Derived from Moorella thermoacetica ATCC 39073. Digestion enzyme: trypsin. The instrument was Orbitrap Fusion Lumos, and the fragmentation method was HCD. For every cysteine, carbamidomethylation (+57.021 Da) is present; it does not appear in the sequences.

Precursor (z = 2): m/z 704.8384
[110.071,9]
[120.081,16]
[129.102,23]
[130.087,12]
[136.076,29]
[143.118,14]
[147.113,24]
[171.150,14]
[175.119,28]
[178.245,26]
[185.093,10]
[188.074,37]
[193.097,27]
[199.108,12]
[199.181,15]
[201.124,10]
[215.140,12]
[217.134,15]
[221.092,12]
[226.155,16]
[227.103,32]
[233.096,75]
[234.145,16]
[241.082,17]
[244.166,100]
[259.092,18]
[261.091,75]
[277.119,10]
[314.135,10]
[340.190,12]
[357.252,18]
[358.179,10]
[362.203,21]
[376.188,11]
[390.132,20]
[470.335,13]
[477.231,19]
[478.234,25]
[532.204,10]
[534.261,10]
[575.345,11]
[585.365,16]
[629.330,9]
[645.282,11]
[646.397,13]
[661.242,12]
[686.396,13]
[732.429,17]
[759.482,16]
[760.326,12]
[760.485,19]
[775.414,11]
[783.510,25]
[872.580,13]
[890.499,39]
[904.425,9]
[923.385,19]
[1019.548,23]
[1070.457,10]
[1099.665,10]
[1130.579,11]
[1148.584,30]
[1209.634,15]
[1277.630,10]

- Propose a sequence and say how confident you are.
  MEEEGTFDLLPK
Certainty: 99%

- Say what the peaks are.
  {"120.081": "immonium F", "129.102": "y1-H2O", "130.087": "y1-NH3", "147.113": "y1", "226.155": "y2-H2O", "233.096": "a2", "244.166": "y2", "261.091": "b2", "357.252": "y3", "376.188": "internal FDL", "390.132": "b3", "470.335": "y4", "477.231": "internal TFDL", "585.365": "y5", "732.429": "y6", "890.499": "y8", "1019.548": "y9", "1130.579": "y10-H2O", "1148.584": "y10", "1277.630": "y11"}
Likely co-fragmented peptide: ELPFYGYSYDR/2 at m/z 705.32, with y1 175.119, b3 340.190, y6 760.326, y7 923.385, y8 1070.457